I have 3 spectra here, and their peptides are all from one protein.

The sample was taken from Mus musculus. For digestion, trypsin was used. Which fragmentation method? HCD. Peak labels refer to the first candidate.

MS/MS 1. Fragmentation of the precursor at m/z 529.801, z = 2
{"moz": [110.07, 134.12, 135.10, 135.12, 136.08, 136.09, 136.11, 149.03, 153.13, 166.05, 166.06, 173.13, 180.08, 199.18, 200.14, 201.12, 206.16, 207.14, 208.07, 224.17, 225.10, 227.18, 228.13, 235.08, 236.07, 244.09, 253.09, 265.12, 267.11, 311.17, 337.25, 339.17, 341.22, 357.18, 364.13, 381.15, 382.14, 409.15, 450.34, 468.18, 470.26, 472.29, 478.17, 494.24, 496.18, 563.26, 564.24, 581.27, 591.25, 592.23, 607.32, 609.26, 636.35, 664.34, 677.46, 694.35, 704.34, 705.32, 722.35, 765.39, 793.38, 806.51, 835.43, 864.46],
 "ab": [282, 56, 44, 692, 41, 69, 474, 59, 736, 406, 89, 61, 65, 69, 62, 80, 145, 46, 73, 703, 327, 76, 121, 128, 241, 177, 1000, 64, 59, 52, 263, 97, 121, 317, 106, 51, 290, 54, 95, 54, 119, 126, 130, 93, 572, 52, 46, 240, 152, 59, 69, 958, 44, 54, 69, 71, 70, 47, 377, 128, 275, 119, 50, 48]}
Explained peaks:
- 153.13: y1
- 224.17: y2
- 337.25: y3
- 450.34: y4
- 677.46: y6
- 806.51: y7
- 472.29: y8 2+
- 253.09: b2
- 382.14: b3
- 496.18: b4
- 609.26: b5
- 722.35: b6
- 835.43: b7
- 135.12: y1-H2O
- 136.11: y1-NH3
- 206.16: y2-H2O
- 207.14: y2-NH3
- 235.08: b2-H2O
- 364.13: b3-H2O
- 478.17: b4-H2O
- 591.25: b5-H2O
- 592.23: b5-NH3
- 704.34: b6-H2O
- 705.32: b6-NH3
- 225.10: a2
- 468.18: a4
- 581.27: a5
- 694.35: a6
- 199.18: internal II-CO
- 200.14: internal NI-CO
- 227.18: internal II
- 228.13: internal NI
- 244.09: internal EN
- 267.11: internal HE
- 339.17: internal ENI-H2O
- 341.22: internal NII
- 357.18: internal ENI
- 381.15: internal HEN
- 470.26: internal ENII
- 494.24: internal HENI
- 110.07: imm H
Peptide call: DHENIIIAK[Label:13C(6)] (prob. 99%)

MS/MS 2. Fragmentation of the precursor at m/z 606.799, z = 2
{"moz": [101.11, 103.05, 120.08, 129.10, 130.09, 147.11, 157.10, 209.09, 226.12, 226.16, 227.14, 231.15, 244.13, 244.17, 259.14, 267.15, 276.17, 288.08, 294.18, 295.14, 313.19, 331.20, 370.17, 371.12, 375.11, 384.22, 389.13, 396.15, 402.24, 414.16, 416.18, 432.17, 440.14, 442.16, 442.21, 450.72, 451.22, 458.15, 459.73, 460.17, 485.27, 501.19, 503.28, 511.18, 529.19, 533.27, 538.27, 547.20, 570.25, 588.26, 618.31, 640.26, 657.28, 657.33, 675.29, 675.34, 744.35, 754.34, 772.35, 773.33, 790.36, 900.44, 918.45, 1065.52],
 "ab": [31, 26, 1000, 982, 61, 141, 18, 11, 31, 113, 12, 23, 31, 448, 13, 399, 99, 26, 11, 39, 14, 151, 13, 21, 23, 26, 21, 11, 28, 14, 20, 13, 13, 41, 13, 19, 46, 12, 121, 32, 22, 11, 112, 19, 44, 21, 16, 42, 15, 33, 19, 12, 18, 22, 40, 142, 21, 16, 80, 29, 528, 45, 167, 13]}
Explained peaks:
- 147.11: y1
- 244.17: y2
- 331.20: y3
- 402.24: y4
- 503.28: y5
- 618.31: y6
- 790.36: y8
- 918.45: y9
- 459.73: y9 2+
- 1065.52: y10
- 533.27: y10 2+
- 295.14: b2
- 538.27: b4
- 129.10: y1-H2O
- 130.09: y1-NH3
- 226.16: y2-H2O
- 227.14: y2-NH3
- 313.19: y3-H2O
- 384.22: y4-H2O
- 485.27: y5-H2O
- 772.35: y8-H2O
- 773.33: y8-NH3
- 900.44: y9-H2O
- 450.72: y9-H2O 2+
- 451.22: y9-NH3 2+
- 267.15: a2
- 244.13: internal KN[Deamidated]
- 276.17: internal FK
- 288.08: internal N[Deamidated]GD
- 389.13: internal N[Deamidated]GDT
- 416.18: internal KN[Deamidated]GD
- 101.11: imm K
- 120.08: imm F
Peptide call: FFKN[Deamidated]GDTASPK (prob. 99%)

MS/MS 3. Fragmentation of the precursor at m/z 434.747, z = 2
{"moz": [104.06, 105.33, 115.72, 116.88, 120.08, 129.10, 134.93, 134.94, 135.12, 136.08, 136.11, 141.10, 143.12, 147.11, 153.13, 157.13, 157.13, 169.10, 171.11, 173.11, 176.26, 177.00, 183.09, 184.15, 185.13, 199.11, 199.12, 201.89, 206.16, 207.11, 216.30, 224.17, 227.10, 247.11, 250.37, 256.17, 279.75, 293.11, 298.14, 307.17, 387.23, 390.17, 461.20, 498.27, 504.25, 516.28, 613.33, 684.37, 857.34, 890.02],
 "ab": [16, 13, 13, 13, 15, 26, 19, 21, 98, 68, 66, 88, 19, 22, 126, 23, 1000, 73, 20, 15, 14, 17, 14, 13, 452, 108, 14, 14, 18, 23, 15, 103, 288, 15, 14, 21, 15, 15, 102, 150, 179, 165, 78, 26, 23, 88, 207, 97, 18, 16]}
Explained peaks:
- 153.13: y1
- 224.17: y2
- 387.23: y3
- 516.28: y4
- 613.33: y5
- 307.17: y5 2+
- 684.37: y6
- 185.13: b2
- 256.17: b3
- 135.12: y1-H2O
- 136.11: y1-NH3
- 206.16: y2-H2O
- 498.27: y4-H2O
- 157.13: a2
- 141.10: internal AP-CO
- 169.10: internal AP
- 199.11: internal PE-CO
- 227.10: internal PE
- 293.11: internal EY
- 298.14: internal APE
- 390.17: internal PEY
- 461.20: internal APEY
- 136.08: imm Y
Peptide call: ALAPEYAK[Label:13C(6)] (prob. 99%)

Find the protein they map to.
Protein disulfide-isomerase (P4hb, P09103).

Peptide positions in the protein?
ALAPEYAK (60-67), FFKNGDTASPK (106-116), DHENIIIAK (418-426).

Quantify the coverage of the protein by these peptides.
Coverage = 28/509 residues = 6%.